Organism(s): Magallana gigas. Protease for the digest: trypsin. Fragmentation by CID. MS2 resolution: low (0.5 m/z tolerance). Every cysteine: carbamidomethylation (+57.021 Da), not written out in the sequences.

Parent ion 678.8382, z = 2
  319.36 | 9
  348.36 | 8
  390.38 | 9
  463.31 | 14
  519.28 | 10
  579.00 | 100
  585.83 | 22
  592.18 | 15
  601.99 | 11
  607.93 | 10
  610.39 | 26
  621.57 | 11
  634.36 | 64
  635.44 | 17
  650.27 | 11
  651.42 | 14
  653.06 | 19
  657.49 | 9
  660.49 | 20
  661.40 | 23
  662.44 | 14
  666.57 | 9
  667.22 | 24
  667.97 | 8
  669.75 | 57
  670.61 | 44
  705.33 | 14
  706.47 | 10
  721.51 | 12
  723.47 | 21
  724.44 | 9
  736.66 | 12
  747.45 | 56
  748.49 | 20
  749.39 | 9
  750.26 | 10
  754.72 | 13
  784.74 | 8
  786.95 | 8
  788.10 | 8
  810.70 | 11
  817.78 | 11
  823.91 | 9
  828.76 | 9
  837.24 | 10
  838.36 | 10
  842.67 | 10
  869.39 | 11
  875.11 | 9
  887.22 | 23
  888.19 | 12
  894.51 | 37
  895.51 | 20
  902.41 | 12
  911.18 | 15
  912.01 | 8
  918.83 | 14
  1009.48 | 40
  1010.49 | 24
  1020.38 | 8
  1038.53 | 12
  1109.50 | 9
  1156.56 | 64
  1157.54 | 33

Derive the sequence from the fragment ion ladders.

Converting the precursor at m/z 678.8382 (2+) to neutral mass gives 1355.662 Da.

Take water plus a proton (19.018) as the start and read the y series from the C-terminus:
y(n) 319.36: +300.34 = a gap that fits H + Y, or N + W (order open)
y(n) 390.38: +71.02 = A
y(n) 519.28: +128.90 = E
y(n) 634.36: +115.08 = D
y(n) 747.45: +113.09 = L/I
y(n) 894.51: +147.06 = F
y(n) 1009.48: +114.97 = D
y(n) 1156.56: +147.08 = F
Spacing between the final y ion and MH+: 200.11 = a gap that fits A + E, or L/I + S, or T + V (order open)

b series from the N-terminal end, starting value H+ (1.007):
b(n) 348.36: +347.35 = an open gap
b(n) 463.31: +114.95 = D
b(n) 610.39: +147.08 = F
b(n) 723.47: +113.08 = L/I
b(n) 1038.53: +315.06 = a gap that fits E + W (order open)
b(n) 1109.50: +70.97 = A
Spacing between the final b ion and MH+ minus water: 229.16 = a gap that fits D + N, or K/Q + T (order open)

That gives [200.11]FDFLDEAA[229.16]; these steps do not settle the rest. I and L are not distinguished.

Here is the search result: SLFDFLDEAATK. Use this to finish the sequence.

- SL: calculated 200.116, observed 200.11
- TK: calculated 229.143, observed 229.16
Whole peptide: calculated 1355.661 Da, measured 1355.662.

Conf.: high
Labelled peaks: 319.36 [y3], 348.36 [b3], 390.38 [y4], 463.31 [b4], 519.28 [y5], 579.00 [y10(2+)], 610.39 [b5], 634.36 [y6], 635.44 [y6+i], 669.75 [parent-H2O(2+)], 705.33 [b6-H2O], 723.47 [b6], 724.44 [b6+i], 747.45 [y7], 748.49 [y7+i], 894.51 [y8], 895.51 [y8+i], 1009.48 [y9], 1010.49 [y9+i], 1038.53 [b9], 1109.50 [b10], 1156.56 [y10], 1157.54 [y10+i]